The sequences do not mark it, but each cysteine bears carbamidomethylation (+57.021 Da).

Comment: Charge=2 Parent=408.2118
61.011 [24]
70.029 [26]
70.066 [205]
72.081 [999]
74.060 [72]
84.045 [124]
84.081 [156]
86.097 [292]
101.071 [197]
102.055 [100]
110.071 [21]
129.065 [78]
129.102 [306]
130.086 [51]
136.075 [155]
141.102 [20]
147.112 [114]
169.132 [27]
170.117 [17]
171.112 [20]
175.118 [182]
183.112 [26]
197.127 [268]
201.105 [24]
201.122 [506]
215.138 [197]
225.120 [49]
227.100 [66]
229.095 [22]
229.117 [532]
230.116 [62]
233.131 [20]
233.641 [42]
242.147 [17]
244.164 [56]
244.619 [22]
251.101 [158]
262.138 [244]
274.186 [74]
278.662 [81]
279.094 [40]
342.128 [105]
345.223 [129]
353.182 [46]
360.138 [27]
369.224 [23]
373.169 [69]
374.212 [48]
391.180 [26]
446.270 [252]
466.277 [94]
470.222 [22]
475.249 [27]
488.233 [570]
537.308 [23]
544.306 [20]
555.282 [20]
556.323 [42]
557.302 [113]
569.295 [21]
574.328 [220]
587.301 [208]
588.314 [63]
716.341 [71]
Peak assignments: 147.112 is y1, 262.138 is y2, 391.180 is y3, 488.233 is y4, 244.619 is y4++, 587.301 is y5, 716.341 is y6, 229.117 is b2, 129.102 is y1-H2O, 130.086 is y1-NH3, 373.169 is y3-H2O, 470.222 is y4-H2O, 569.295 is y5-H2O, 201.122 is a2, 169.132 is int VP-CO, 197.127 is int VP, 227.100 is int PE, 342.128 is int PED, 70.066 is imm P, 72.081 is imm V, 84.045 is imm E-H2O, 84.081 is imm K-NH3, 102.055 is imm E
Top candidate: VEVPEDK
ID confidence: 99%
Modified residues: none; Precursor mass error: +2.2 ppm; Bond coverage: 6 of 6; Order not fixed by the main ion series: none

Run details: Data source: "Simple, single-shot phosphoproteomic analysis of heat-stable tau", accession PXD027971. The study's record names Macaca mulatta and Rattus norvegicus. Sample conditions: material: dorsolateral prefrontal cortex; time: 15.5 years of age; age group: young; extract: heat-stable fraction, total lysate (unenriched). The enzyme used for digestion was trypsin. MS used: Q Exactive.